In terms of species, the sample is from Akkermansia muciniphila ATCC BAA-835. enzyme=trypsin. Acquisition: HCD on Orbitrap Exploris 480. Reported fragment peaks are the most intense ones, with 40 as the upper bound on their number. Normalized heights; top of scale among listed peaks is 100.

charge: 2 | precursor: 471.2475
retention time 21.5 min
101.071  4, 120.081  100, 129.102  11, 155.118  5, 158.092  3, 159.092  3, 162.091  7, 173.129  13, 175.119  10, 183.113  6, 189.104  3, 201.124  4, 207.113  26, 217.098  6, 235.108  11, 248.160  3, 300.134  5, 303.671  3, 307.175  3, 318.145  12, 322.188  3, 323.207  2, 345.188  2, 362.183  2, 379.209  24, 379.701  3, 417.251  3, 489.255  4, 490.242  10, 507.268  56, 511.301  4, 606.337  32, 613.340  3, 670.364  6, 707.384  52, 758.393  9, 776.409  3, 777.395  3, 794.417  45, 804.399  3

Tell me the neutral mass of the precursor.
That works out to 940.480 Da: (m/z − 1.00728) × 2.

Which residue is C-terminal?
Arginine, i.e. R.

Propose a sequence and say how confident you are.
FSTVQGFR (almost certain, 99%)

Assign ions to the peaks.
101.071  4 imm. Q, 120.081  100 imm. F, 129.102  11 ?, 155.118  5 ?, 158.092  3 y1-NH3, 159.092  3 ?, 162.091  7 ?, 173.129  13 TV-CO internal, 175.119  10 y1, 183.113  6 TV-H2O internal, 189.104  3 ?, 201.124  4 TV internal, 207.113  26 a2, 217.098  6 b2-H2O, 235.108  11 b2, 248.160  3 ?, 300.134  5 ?, 303.671  3 y5 2+, 307.175  3 ?, 318.145  12 b3-H2O, 322.188  3 y2, 323.207  2 ?, 345.188  2 y6-H2O 2+, 362.183  2 y3-NH3, 379.209  24 y3, 379.701  3 ?, 417.251  3 ?, 489.255  4 y4-H2O, 490.242  10 y4-NH3, 507.268  56 y4, 511.301  4 ?, 606.337  32 y5, 613.340  3 ?, 670.364  6 ?, 707.384  52 y6, 758.393  9 ?, 776.409  3 y7-H2O, 777.395  3 y7-NH3, 794.417  45 y7, 804.399  3 ?

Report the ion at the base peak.
Ion: imm. F. m/z: 120.081. Corresponds to the immonium ion of phenylalanine.

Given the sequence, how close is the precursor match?
m/z (calc) = 471.2456; error = +4.0 ppm.

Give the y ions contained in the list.
y1, y2, y3, y4, y5, y6 and y7.

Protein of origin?
Catalase (Amuc_2070, B2UPA8), residues 164 to 171.